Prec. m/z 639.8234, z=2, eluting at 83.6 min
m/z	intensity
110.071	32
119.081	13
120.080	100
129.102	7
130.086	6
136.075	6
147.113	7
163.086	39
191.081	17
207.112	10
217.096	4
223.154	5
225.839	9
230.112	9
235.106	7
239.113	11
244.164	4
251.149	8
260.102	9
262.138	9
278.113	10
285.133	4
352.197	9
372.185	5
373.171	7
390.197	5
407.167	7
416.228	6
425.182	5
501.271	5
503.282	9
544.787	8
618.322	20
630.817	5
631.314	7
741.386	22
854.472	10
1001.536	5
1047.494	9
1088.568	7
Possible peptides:
  [+43.0058]-FSFITHLQDK | fairly high, 85%
Mods: carbamylation on the N-terminus; Error: -6.4 ppm; Explained intensity: 83%; Bond coverage: 8 of 9; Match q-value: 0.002; Protein match: AT-rich interactive domain-containing protein 2 (ARID2, Q68CP9); Protein positions: 1680-1689; Residues the ladder does not order: T5-H6
Peak identities: 147.113: y1, 262.138: y2, 390.197: y3, 503.282: y4, 741.386: y6, 854.472: y7, 1001.536: y8, 501.271: y8++, 1088.568: y9, 544.787: y9++, 191.081: b1, 278.113: b2, 425.182: b3, 129.102: y1-H2O, 130.086: y1-NH3, 372.185: y3-H2O, 373.171: y3-NH3, 260.102: b2-H2O, 407.167: b3-H2O, 163.086: a1, 630.817: p-H2O++, 631.314: p-NH3++, 207.112: SF-CO internal, 217.096: SF-H2O internal, 223.154: HL-CO internal, 235.106: SF internal, 239.113: TH internal, 251.149: HL internal, 352.197: ITH internal, 110.071: imm(H), 120.080: imm(F)

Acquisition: The sample originates from Homo sapiens. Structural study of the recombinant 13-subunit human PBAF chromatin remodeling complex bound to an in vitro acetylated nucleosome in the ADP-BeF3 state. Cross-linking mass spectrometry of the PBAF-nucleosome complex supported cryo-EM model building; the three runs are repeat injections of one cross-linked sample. Conditions of this sample: strain: Expi293F; material: purified recombinant PBAF complex bound to acetylated nucleosome; treatment: DSS cross-linking with ADP-BeF3. Cleavage enzyme: trypsin. The instrument in this experiment was Q Exactive; ions were fragmented by HCD.